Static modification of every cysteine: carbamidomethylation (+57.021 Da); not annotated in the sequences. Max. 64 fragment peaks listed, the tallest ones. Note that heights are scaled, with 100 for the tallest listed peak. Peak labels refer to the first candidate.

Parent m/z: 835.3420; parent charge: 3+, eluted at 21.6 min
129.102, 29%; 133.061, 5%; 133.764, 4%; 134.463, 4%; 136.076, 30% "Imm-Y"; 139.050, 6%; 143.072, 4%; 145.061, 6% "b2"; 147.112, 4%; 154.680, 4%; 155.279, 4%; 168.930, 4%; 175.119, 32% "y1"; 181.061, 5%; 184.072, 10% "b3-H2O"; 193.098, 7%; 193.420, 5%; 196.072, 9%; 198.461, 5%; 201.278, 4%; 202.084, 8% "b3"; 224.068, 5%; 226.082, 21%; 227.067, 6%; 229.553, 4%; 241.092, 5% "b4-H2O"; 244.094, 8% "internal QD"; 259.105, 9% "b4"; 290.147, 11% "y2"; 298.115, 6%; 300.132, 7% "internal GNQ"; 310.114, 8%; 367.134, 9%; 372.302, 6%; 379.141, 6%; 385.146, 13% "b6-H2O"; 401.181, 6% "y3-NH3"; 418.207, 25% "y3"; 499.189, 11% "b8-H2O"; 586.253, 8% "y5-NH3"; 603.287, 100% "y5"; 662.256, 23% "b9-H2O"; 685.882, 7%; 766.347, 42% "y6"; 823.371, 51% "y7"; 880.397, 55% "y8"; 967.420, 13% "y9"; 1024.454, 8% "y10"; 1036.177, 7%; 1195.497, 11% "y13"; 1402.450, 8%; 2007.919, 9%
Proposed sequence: SGGGSGGGYGNQDQSGGGGSGGYGQQDR - 0.90
Modifications: none
Chemical formula: C96H142N36O44
Calculated mass: 2502.9981 Da
Mass error: +2.4 ppm
Bond coverage: 13 of 27
Species: Homo sapiens

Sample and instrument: Sample origin: Homo sapiens. The experiment used HCD for fragmentation.